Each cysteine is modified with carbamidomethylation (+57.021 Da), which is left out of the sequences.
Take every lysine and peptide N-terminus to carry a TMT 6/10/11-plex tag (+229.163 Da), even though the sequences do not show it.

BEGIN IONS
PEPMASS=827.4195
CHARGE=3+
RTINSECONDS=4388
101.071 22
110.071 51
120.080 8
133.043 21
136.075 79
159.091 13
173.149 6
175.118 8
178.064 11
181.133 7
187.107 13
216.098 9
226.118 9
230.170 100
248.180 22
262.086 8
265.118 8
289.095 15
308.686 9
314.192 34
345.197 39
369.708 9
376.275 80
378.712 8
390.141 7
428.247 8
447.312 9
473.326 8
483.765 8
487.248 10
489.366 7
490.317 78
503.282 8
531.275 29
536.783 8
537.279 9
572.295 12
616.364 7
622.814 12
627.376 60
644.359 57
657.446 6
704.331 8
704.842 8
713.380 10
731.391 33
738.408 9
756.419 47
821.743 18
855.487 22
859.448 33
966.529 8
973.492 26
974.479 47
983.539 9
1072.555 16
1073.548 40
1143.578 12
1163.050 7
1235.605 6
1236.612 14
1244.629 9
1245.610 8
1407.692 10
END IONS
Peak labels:
y1 376.275
y2 490.317
y3 627.376
y3++ 314.192
y4 756.419
y4++ 378.712
y5 855.487
y5++ 428.247
y6 983.539
y7 1143.578
y7++ 572.295
y8 1244.629
y8++ 622.814
y9 1407.692
b1 345.197
b2 531.275
b3 644.359
b4 731.391
b5 859.448
b6 973.492
b7 1072.555
y4-H2O 738.408
y4-H2O++ 369.708
y6-NH3++ 483.765
b4-H2O 713.380
a2 503.282
a3 616.364
internal-SQ 216.098
internal-TC 262.086
internal-YT 265.118
internal-CQ 289.095
internal-TCQ 390.141
immonium Q 101.071
immonium H 110.071
immonium C(cam) 133.043
immonium Y 136.075
immonium W 159.091
cleaved tag 230.170
Rank 1: DWLSQNVYTCQVEHNK selected as M+1 (prob. 85%)
PTMs: only the fixed ones; Formula: C103[13C]8H169N27[15N]2O33S; Share of listed intensity explained: 76%; Cleavages seen: 15 of 15; Neutral mass: 2479.237 Da (M+1 peak); Order not shown by the fragments: none

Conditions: The sample comes from Bos taurus. Sample conditions: material: serum; time: 12-24 h after calving; mixed groups: retained placenta and physiologic puerperium samples plus pooled internal standard. Protease: trypsin. MS used: Q Exactive.